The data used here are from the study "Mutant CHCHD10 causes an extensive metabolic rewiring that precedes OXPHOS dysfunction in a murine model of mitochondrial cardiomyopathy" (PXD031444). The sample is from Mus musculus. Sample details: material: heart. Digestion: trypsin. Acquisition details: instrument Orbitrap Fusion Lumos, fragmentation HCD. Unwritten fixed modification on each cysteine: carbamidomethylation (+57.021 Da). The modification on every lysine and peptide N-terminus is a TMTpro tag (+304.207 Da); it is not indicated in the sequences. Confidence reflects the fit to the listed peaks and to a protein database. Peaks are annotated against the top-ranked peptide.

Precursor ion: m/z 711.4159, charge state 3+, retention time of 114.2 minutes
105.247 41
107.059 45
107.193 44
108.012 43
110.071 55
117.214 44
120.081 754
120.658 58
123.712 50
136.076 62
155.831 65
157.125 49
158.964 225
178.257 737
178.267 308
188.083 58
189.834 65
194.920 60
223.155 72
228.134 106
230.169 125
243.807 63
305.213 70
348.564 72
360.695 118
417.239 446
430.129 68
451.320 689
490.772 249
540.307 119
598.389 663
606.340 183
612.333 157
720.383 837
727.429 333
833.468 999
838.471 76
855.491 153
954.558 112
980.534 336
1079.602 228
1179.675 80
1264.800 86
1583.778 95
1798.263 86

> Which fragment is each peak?
451.320: y1
598.389: y2
727.429: y3
855.491: y4
954.558: y5
606.340: b3
720.383: b4
833.468: b5
980.534: b6
1079.602: b7
838.471: y4-NH3
228.134: internal-NL
120.081: imm F
305.213: cleaved tag

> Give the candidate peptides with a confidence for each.
SVDNLFVVVQEFK
Estimated confidence: confident, 99%

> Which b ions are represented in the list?
b3, b4, b5, b6 and b7.